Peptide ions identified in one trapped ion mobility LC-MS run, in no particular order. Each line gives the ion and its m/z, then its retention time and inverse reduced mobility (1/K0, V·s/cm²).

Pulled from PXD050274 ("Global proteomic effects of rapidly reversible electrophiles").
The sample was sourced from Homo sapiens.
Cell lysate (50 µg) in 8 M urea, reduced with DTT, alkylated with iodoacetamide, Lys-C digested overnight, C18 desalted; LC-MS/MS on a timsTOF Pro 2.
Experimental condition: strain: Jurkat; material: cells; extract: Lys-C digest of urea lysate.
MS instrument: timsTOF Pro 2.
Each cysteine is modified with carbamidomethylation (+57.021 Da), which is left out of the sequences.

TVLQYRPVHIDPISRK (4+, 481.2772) RT 26.7 min; 1/K0 = 0.780
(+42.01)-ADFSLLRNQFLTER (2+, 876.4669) RT 36.1 min; 1/K0 = 1.150
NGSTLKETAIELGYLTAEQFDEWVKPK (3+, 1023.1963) RT 51.0 min; 1/K0 = 1.206
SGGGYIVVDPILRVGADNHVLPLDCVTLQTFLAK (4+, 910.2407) RT 49.5 min; 1/K0 = 1.090
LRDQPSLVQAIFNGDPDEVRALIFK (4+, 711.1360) RT 48.4 min; 1/K0 = 0.933
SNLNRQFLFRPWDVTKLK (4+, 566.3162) RT 35.6 min; 1/K0 = 0.795
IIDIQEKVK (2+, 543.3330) RT 23.6 min; 1/K0 = 0.888
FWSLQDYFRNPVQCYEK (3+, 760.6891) RT 42.8 min; 1/K0 = 0.887
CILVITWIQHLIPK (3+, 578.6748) RT 54.8 min; 1/K0 = 0.863
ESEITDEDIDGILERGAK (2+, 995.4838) RT 35.1 min; 1/K0 = 1.130
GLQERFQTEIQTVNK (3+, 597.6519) RT 28.9 min; 1/K0 = 0.793
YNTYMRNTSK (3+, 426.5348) RT 16.4 min; 1/K0 = 0.714
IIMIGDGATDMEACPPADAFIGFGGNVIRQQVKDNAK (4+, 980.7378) RT 44.1 min; 1/K0 = 1.150
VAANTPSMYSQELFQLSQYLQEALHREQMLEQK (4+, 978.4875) RT 52.9 min; 1/K0 = 1.069
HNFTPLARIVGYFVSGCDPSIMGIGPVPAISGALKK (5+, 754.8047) RT 50.5 min; 1/K0 = 0.959
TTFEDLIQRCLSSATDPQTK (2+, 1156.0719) RT 43.1 min; 1/K0 = 1.251
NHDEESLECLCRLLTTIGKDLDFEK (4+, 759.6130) RT 52.2 min; 1/K0 = 0.933
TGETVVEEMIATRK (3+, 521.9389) RT 32.3 min; 1/K0 = 0.788
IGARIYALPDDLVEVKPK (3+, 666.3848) RT 34.5 min; 1/K0 = 0.929
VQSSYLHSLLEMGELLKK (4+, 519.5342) RT 42.7 min; 1/K0 = 0.805
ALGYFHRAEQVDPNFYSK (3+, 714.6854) RT 29.1 min; 1/K0 = 0.919
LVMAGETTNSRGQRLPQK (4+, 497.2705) RT 19.7 min; 1/K0 = 0.790
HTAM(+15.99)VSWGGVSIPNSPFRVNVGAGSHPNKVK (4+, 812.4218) RT 32.2 min; 1/K0 = 1.066
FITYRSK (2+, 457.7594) RT 18.9 min; 1/K0 = 0.793
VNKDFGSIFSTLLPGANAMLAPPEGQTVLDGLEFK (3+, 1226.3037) RT 54.3 min; 1/K0 = 1.142
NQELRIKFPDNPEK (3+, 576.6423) RT 27.2 min; 1/K0 = 0.855
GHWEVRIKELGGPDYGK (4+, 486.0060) RT 27.4 min; 1/K0 = 0.811
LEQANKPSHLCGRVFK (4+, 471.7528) RT 19.0 min; 1/K0 = 0.792
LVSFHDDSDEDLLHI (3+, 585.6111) RT 38.5 min; 1/K0 = 0.824
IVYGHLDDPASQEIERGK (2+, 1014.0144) RT 25.7 min; 1/K0 = 1.179
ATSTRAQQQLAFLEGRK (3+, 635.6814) RT 26.5 min; 1/K0 = 0.897
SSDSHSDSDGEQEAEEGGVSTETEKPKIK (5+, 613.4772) RT 18.7 min; 1/K0 = 0.858
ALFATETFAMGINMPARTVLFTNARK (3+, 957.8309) RT 43.1 min; 1/K0 = 1.157
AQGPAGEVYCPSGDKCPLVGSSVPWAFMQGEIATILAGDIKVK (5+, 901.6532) RT 54.7 min; 1/K0 = 1.104
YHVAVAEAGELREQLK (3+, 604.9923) RT 27.2 min; 1/K0 = 0.905
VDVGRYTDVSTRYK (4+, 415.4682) RT 23.8 min; 1/K0 = 0.734
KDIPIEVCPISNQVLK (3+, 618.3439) RT 34.0 min; 1/K0 = 0.802
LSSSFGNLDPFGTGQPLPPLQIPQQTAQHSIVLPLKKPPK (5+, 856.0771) RT 42.6 min; 1/K0 = 1.075
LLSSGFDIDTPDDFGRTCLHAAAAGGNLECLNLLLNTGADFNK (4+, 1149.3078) RT 47.7 min; 1/K0 = 1.020
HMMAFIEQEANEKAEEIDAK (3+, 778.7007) RT 32.9 min; 1/K0 = 0.953
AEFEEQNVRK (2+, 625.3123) RT 17.0 min; 1/K0 = 0.884
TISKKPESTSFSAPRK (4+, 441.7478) RT 15.8 min; 1/K0 = 0.754
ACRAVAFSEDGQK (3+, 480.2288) RT 19.0 min; 1/K0 = 0.768
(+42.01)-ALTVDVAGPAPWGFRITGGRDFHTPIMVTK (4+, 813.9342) RT 44.5 min; 1/K0 = 0.973
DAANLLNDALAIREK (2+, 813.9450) RT 38.5 min; 1/K0 = 1.078
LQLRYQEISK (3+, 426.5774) RT 25.2 min; 1/K0 = 0.722
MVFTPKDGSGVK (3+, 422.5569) RT 22.2 min; 1/K0 = 0.773
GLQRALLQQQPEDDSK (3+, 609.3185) RT 24.1 min; 1/K0 = 0.848
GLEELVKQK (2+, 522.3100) RT 25.3 min; 1/K0 = 0.865
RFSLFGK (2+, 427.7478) RT 29.9 min; 1/K0 = 0.775
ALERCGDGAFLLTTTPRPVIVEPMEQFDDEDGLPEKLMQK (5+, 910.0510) RT 42.7 min; 1/K0 = 1.079
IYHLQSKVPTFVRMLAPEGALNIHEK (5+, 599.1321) RT 36.1 min; 1/K0 = 0.919